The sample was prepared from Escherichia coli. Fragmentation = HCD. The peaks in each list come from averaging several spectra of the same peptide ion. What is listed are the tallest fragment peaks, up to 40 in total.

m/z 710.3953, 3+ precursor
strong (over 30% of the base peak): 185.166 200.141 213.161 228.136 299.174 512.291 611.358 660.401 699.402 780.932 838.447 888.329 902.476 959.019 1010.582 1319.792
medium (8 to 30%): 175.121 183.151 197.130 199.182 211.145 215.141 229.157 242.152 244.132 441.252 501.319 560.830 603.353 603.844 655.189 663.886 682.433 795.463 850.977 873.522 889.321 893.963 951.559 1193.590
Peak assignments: 175.121 -> y1, 183.151 -> internal PL-28, 185.166 -> a2, 211.145 -> internal PL, 213.161 -> b2, 242.152 -> internal LQ, 501.319 -> y5, 611.358 -> y12-18(2+), 663.886 -> y13(2+), 699.402 -> y14(2+), 780.932 -> y15(2+), 838.447 -> y16(2+), 893.963 -> y17-17(2+), 902.476 -> y17(2+), 959.019 -> y18(2+)
Proposed sequence: LVLQDYASGSRPLIDAALAR, highly likely, 90%
Explained intensity: 49%
Organism: Escherichia coli
Order not shown by the fragments: L1-V2, S8-D15, A16-A19